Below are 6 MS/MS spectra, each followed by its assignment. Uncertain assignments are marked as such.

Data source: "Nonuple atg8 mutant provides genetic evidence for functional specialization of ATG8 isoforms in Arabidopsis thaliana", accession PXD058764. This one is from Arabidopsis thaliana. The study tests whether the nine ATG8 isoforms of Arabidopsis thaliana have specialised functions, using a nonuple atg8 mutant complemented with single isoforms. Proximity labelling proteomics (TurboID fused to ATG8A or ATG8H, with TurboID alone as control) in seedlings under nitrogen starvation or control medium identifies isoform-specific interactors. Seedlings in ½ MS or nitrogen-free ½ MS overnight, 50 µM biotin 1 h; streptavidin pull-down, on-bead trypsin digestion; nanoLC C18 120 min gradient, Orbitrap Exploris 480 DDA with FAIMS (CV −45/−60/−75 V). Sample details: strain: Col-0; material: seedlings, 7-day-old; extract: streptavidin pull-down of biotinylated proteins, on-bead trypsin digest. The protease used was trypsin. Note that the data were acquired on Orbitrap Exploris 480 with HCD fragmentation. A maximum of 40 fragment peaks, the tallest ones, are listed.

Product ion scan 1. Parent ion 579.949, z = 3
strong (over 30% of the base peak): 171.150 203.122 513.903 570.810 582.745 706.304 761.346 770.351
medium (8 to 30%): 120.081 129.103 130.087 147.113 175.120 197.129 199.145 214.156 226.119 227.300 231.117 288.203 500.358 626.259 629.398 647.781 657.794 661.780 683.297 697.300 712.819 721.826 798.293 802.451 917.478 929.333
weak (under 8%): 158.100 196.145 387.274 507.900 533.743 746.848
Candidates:
#1 VVPQAGQVWFPDSAAK, carrying a potassium ion in place of a proton (+37.956 Da) at an undetermined site (prob. 40%)
Labelled peaks:
120.081 → imm. F
129.103 → y1-H2O
130.087 → y1-NH3
147.113 → y1
171.150 → a2
197.129 → internal-VP
199.145 → b2
226.119 → internal-PQ
513.903 → y14 3+
626.259 → y6
657.794 → y12 2+
712.819 → y13-H2O 2+
721.826 → y13 2+
761.346 → y14-H2O 2+
770.351 → y14 2+

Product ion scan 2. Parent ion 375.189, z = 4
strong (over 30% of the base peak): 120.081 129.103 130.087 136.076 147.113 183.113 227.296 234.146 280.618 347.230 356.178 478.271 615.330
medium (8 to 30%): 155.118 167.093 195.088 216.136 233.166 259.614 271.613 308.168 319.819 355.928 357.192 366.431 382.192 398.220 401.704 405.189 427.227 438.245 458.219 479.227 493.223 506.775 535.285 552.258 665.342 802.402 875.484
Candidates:
#1 DMT(-18.01)VGHFIHMLSK (prob. 55%)
#2 D(-18.01)MTVGHFIHMLSK (prob. 30%)
The site of the modification is ambiguous.
Labelled peaks, taking the likeliest candidate:
120.081 → imm. F
129.103 → y1-H2O
130.087 → y1-NH3
147.113 → y1
155.118 → internal-T(-18.01)V-CO
167.093 → internal-GH-CO
183.113 → internal-T(-18.01)V
195.088 → internal-GH
216.136 → y2-H2O
234.146 → y2
308.168 → y5 2+
347.230 → y3
357.192 → y9 3+
382.192 → internal-IHM
398.220 → internal-HFI
438.245 → y7 2+
478.271 → y4
506.775 → y8 2+
535.285 → y9 2+
615.330 → y5
875.484 → y7

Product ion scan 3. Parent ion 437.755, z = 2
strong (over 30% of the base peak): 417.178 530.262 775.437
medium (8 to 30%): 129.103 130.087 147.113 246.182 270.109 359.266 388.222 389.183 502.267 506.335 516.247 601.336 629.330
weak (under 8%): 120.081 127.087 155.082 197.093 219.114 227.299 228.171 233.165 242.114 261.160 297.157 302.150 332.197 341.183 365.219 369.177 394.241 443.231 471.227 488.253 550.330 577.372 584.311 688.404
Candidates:
#1 VD(-18.01)TAFIVK (prob. 70%)
#2 VDT(-18.01)AFIVK (prob. 20%)
The site of the modification is ambiguous.
Labelled peaks, taking the likeliest candidate:
120.081 → imm. F
129.103 → y1-H2O
130.087 → y1-NH3
147.113 → y1
197.093 → b2
219.114 → internal-AF
228.171 → y2-H2O
233.165 → internal-FI-CO
246.182 → y2
261.160 → internal-FI
270.109 → internal-D(-18.01)TA
332.197 → internal-AFI
341.183 → a4
359.266 → y3
369.177 → b4
388.222 → y7 2+
417.178 → internal-D(-18.01)TAF
488.253 → a5
506.335 → y4
516.247 → b5
577.372 → y5
601.336 → a6
629.330 → b6
775.437 → y7

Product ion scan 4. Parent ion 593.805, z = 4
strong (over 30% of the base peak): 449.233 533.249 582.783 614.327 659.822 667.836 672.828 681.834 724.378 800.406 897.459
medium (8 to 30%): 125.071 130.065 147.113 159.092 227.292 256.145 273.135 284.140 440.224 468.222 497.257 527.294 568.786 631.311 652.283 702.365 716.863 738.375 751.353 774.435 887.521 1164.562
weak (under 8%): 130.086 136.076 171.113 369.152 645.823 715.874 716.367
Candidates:
#1 IGSSLIAQAADVPTLPWSGSHVK and a potassium ion in place of a proton (+37.956 Da), position not fixed by the fragments (prob. 40%)
Labelled peaks:
130.086 → y1-NH3
147.113 → y1
159.092 → imm. W
171.113 → b2
369.152 → internal-SGSH
440.224 → y8-H2O 2+
449.233 → y8 2+
497.257 → y9-NH3 2+
527.294 → y5
614.327 → y6
652.283 → internal-PWSGSH
800.406 → y7
897.459 → y8
1164.562 → b12

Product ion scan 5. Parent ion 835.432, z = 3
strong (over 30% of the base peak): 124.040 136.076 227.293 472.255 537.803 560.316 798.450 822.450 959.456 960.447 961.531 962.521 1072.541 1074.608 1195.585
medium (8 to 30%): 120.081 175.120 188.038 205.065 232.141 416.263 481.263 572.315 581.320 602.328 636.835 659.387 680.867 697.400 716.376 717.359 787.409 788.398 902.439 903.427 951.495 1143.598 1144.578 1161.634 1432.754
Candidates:
#1 RVQLAETYLSQAALGDANADAIGR isolated at M+1 (prob. 85%)
Intensity explained: 52%; Cleavages seen: 15 of 23; Order not fixed by the main ion series: R1-E6, Q11-A12, A19-D20, A21-I22
Labelled peaks:
136.076 → imm. Y
175.120 → y1
232.141 → y2
416.263 → y4
472.255 → b8-H2O 2+
481.263 → b8 2+
537.803 → b9 2+
572.315 → b10-H2O 2+
581.320 → b10 2+
602.328 → y6
636.835 → b11-NH3 2+
680.867 → b12 2+
697.400 → b6
716.376 → y7
787.409 → y8
798.450 → b7
902.439 → y9
951.495 → b18 2+
959.456 → y10
1072.541 → y11
1074.608 → b9
1161.634 → b10

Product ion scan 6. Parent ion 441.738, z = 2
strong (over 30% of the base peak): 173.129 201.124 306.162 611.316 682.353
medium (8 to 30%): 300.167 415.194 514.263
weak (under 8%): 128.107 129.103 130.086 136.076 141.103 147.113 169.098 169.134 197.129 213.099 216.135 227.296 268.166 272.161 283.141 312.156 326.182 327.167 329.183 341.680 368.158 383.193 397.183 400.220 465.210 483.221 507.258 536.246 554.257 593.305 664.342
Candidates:
#1 SIAPVDH(+15.99)K (prob. 90%)
Intensity explained: 92%; Cleavages seen: 6 of 7; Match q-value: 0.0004; Order not fixed by the main ion series: S1-I2
Labelled peaks:
129.103 → y1-H2O
130.086 → y1-NH3
141.103 → internal-AP-CO
147.113 → y1
169.098 → internal-AP
169.134 → internal-PV-CO
173.129 → a2
197.129 → internal-PV
201.124 → b2
268.166 → internal-APV
272.161 → b3
283.141 → y2-NH3
300.167 → y2
306.162 → y5 2+
312.156 → internal-PVD
341.680 → y6 2+
368.158 → internal-VDH(+15.99)
383.193 → internal-APVD
397.183 → y3-H2O
415.194 → y3
465.210 → internal-PVDH(+15.99)
514.263 → y4
593.305 → y5-H2O
611.316 → y5
664.342 → y6-H2O
682.353 → y6